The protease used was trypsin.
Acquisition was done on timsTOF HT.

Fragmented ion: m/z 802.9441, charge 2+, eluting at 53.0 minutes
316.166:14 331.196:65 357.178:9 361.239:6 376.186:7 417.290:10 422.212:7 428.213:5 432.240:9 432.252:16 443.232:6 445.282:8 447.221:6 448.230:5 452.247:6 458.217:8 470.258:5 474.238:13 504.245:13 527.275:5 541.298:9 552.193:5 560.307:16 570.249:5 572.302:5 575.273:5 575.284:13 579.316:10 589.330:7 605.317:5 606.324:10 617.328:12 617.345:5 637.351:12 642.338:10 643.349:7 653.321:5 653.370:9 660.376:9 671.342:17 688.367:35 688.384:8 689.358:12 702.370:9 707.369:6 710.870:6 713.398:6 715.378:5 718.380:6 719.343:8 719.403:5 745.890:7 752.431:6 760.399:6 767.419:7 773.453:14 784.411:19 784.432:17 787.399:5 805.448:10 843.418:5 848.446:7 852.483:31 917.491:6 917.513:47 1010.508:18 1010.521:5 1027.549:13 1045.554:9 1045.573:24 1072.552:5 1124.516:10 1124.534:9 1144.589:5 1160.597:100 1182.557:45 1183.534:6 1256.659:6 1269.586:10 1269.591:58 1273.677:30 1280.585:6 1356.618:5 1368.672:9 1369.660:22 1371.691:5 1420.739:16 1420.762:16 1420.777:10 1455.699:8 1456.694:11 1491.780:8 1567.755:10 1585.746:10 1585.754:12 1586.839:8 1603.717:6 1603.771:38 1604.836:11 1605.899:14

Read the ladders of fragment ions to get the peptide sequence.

From precursor m/z 802.9441 and charge 2+, the neutral mass comes to 1603.874 Da.

y series, C-terminal end first, starting from the mass of water plus a proton (19.018):
y 331.196: +312.178 = a gap, left open
y 432.240: +101.044 = T
y 579.316: +147.076 = F
y 707.369: +128.053 = Q
y 917.513: +210.144 = possibly L/I + P (order not shown)
y 1045.573: +128.060 = Q
y 1160.597: +115.024 = D
y 1273.677: +113.080 = L/I
y 1420.739: +147.062 = F
y 1491.780: +71.041 = A
Subtracting the last y ion from MH+: 113.10 = L/I

b-ion ladder, read starting at the N-terminus, from a single proton (1.007):
b 445.282: +444.275 = a gap, left open
b 560.307: +115.025 = D
b 688.367: +128.060 = Q

That gives LAFLDQ{210.144}QFT{312.178}; these steps do not settle the rest. I and L are not distinguished.

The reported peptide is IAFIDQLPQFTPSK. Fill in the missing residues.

210.144: LP, 210.137 by calculation
312.178: PSK, 312.180 by calculation
Peptide mass: 1603.861 Da (calculated).

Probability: 99%
Matched peaks:
* 331.196 = y3
* 432.240 = y4
* 579.316 = y5
* 707.369 = y6
* 917.513 = y8
* 1045.573 = y9
* 1160.597 = y10
* 1273.677 = y11
* 637.351 = y11²⁺
* 1420.739 = y12
* 710.870 = y12²⁺
* 1491.780 = y13
* 445.282 = b4
* 560.307 = b5
* 688.367 = b6
* 689.358 = y6-H2O
* 787.399 = y7-NH3
* 1027.549 = y9-H2O
* 702.370 = y12-NH3²⁺
* 671.342 = b6-NH3
* 784.432 = b7-NH3
* 1256.659 = b11-H2O
* 357.178 = int. IDQ
* 376.186 = int. FID
* 447.221 = int. AFID
* 470.258 = int. IDQL
* 474.238 = int. PQFT
* 504.245 = int. FIDQ